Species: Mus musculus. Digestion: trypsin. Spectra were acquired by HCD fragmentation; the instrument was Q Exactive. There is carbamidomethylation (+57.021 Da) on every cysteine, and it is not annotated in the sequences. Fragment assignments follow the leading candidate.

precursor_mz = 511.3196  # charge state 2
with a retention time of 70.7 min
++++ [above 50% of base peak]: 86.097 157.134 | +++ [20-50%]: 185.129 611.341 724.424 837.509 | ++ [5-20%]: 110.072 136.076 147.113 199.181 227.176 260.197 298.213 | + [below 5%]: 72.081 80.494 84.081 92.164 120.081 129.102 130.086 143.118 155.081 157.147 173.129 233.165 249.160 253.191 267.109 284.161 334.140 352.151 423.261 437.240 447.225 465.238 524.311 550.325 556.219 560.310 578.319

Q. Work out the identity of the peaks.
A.
K-NH3 immonium 84.081
L/I immonium 86.097
y1-H2O 129.102
y1-NH3 130.086
Y immonium 136.076
y1 147.113
a2 157.134
b2 185.129
LL-CO internal 199.181
LL internal 227.176
y2 260.197
b3 298.213
STY-H2O internal 334.140
STY internal 352.151
y3 423.261
LSTY internal 465.238
y4 524.311
y5 611.341
y6 724.424
y7 837.509

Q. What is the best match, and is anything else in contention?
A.
1) ALLLSTYIK 99%

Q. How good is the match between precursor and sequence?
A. A theoretical m/z of 511.3182 puts the error at +2.7 ppm.

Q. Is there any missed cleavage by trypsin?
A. No, none.

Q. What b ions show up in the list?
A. b2 and b3.